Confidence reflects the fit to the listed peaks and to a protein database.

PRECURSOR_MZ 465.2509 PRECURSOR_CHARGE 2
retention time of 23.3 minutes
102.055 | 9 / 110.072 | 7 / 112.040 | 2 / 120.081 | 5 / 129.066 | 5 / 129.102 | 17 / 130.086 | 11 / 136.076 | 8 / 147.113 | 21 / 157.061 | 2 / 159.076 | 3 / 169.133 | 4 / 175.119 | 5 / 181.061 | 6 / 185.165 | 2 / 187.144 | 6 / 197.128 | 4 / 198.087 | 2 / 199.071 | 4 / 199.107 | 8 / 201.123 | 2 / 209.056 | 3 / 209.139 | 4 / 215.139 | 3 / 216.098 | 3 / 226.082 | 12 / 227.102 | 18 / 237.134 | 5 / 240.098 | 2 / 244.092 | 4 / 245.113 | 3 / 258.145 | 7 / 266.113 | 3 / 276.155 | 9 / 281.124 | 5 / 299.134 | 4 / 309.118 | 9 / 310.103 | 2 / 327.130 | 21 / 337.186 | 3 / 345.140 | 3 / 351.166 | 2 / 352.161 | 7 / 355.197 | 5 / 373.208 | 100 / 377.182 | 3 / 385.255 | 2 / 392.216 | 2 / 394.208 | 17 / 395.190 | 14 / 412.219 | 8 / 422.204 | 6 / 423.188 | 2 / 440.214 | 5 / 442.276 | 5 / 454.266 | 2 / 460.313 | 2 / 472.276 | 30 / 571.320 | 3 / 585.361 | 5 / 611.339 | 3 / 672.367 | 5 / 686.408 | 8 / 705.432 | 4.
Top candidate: ENTLVPEK, very strong
Elemental formula: C40H68N10O15
Bond coverage: 6 of 7
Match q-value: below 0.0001
Precursor neutral mass: 928.487 Da
Matched peaks:
mz,ion
373.208,y3+
472.276,y4+
327.130,b3-H2O+
147.113,y1+
227.102,int PE
129.102,y1-H2O+
226.082,b2-H2O+
130.086,y1-NH3+
102.055,a1+
276.155,y2+
686.408,y6+
199.107,int PE-CO
258.145,y2-H2O+
187.144,int TL-CO
440.214,b4-H2O+
585.361,y5+
355.197,y3-H2O+
169.133,int VP-CO
244.092,b2+
197.128,int VP
345.140,b3+
215.139,int TL
216.098,a2+
392.216,y7-NH3++
454.266,y4-H2O+

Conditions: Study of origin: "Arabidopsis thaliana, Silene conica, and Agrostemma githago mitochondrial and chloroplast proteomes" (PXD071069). The study asks how loss of mitochondrial tRNA and ribosomal protein genes has reshaped the mitochondrial translation machinery, by comparing proteomes of purified mitochondria, purified chloroplasts and total leaf tissue across flowering plants with different mitochondrial gene content. Two biological replicates were taken per species and sample type. This subset holds the Arabidopsis thaliana purified chloroplast replicates. The sample: organism: Arabidopsis thaliana; strain: Col-0; material: purified chloroplasts from rosette leaves; time: about 9 weeks after sowing; medium: potting mix, short day (10 h light); extract: PreOmics iST lysis, S-trap tryptic digest. Proteins were proteolysed with trypsin. Which instrument and fragmentation? Q Exactive HF and HCD.